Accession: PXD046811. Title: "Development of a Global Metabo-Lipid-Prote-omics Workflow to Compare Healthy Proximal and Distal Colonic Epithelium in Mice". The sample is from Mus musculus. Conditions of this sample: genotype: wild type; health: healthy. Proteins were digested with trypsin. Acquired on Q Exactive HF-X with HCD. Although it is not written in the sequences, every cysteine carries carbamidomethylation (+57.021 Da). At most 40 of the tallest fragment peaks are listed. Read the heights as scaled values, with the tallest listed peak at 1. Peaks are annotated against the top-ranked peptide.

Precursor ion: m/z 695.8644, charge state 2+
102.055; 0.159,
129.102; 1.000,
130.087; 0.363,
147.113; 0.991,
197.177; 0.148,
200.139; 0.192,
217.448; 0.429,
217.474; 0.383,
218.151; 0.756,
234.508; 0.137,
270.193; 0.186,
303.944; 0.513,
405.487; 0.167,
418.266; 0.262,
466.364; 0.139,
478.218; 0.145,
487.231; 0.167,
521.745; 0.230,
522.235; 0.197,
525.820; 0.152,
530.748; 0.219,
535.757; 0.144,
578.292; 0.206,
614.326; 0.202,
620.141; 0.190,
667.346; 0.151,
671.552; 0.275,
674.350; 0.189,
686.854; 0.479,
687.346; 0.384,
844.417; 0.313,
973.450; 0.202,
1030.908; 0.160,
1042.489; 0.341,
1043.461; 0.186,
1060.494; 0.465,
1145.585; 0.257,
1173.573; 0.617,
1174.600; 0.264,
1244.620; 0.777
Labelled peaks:
immonium E 102.06
y1-H2O 129.10
y1-NH3 130.09
y1 147.11
y2-H2O 200.14
y2 218.15
b2 270.19
y4 418.27
b8²⁺ 487.23
b9-H2O²⁺ 521.75
b9-NH3²⁺ 522.24
b9²⁺ 530.75
b10-H2O²⁺ 578.29
b5 614.33
prec-H2O²⁺ 686.85
prec-NH3²⁺ 687.35
b7 844.42
b8 973.45
b9-H2O 1042.49
b9-NH3 1043.46
b9 1060.49
a10 1145.59
b10 1173.57
b11 1244.62
Ranking: {"LRNTETEESLAK": "99%"}
Calculated monoisotopic mass: 1389.7100 Da
Mass error: +3.1 ppm
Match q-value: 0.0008
Neutral mass: 1389.714 Da